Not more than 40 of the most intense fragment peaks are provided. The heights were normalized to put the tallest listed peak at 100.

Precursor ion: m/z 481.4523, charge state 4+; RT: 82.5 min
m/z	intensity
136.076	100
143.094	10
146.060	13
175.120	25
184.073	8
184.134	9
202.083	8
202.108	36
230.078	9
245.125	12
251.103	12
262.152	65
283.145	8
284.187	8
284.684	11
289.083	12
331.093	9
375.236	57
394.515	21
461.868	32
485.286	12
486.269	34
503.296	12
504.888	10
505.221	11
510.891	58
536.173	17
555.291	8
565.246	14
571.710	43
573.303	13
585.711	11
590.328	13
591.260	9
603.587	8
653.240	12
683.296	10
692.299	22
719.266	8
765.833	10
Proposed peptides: {"NDYFSDFSGVYSQISR, carrying a calcium ion in place of two protons (+37.947 Da) at an undetermined site": "highly likely, 90%"}
Precursor neutral mass: 1921.780 Da
Annotation:
175.120 y1+
262.152 y2+
375.236 y3+
503.296 y4+
590.328 y5+
692.299 y12++
765.833 y13++
230.078 b2+
245.125 y2-NH3+
485.286 y4-H2O+
486.269 y4-NH3+
573.303 y5-NH3+
683.296 y12-H2O++
202.083 a2+
251.103 int(YS)
136.076 imm Y

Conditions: Protease for the digest: trypsin. Which instrument and fragmentation? Q Exactive HF-X and HCD.